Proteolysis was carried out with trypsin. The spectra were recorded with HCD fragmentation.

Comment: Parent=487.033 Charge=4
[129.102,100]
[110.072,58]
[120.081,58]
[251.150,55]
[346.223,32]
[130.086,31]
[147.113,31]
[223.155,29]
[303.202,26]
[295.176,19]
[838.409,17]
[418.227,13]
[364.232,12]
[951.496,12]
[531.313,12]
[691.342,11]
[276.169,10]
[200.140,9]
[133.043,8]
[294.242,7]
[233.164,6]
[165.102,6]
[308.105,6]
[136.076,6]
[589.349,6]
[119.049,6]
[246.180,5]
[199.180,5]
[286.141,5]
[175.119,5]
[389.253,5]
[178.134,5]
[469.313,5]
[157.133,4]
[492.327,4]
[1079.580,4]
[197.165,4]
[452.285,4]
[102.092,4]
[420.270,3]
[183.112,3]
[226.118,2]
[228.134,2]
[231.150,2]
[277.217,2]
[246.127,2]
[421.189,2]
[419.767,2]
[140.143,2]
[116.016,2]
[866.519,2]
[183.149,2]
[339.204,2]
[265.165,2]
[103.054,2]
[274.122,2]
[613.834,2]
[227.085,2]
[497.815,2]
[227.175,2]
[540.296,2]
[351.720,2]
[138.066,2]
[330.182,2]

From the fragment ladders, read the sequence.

Precursor at m/z 487.033 and 4+, hence neutral mass 1944.103 Da.

For the y series, read from the C-terminus and start from water plus a proton (19.018):
y1 147.113: +128.095 = K
y2 246.180: +99.067 = V
y3 303.202: +57.022 = G
y4 418.227: +115.025 = D
y5 531.313: +113.086 = L/I
y6 691.342: +160.029 = C(+57.02)
y7 838.409: +147.067 = F
y8 951.496: +113.087 = L/I
y9 1079.580: +128.084 = K
Last y ion to MH+: 865.53 = an open gap

With a proton (1.007) as the starting point, the b ladder from the N-terminus reads:
b2 251.150: +250.143 = maybe H + L/I; order not shown
b3 364.232: +113.082 = L/I
b4 492.327: +128.095 = K
b(n) 866.519: +374.192 = an open gap

Result: {250.143}LK{374.192}KLFC[Carbamidomethyl]LDGVK, incomplete where a mass is shown. L = Leu or Ile.

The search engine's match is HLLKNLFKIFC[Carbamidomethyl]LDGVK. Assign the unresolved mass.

The gap of 250.143 is HL, calculated 250.143.
The gap of 374.192 is NLF, calculated 374.195.
Total: 1944.102 Da calculated, 1944.103 Da from the precursor.

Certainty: 0.99
Marked peaks:
y1-H2O 129.102
immonium H 110.072
immonium F 120.081
b2 251.150
b3-H2O 346.223
y1-NH3 130.086
y1 147.113
a2 223.155
y3 303.202
b5-NH3²⁺ 295.176
y7 838.409
y4 418.227
b3 364.232
y8 951.496
y5 531.313
y6 691.342
FK internal 276.169
NL-CO internal 200.140
immonium C(cam) 133.043
FC[Carbamidomethyl] internal 308.105
b5-NH3 589.349
y2 246.180
LL-CO internal 199.180
LDG internal 286.141
LFK internal 389.253
LLKN internal 469.313
b4 492.327
y9 1079.580
NL internal 228.134
C[Carbamidomethyl]L-CO internal 246.127
IFC[Carbamidomethyl] internal 421.189
b7 866.519
C[Carbamidomethyl]L internal 274.122
y10²⁺ 613.834
b8²⁺ 497.815
LL internal 227.175
y9²⁺ 540.296
b6-NH3²⁺ 351.720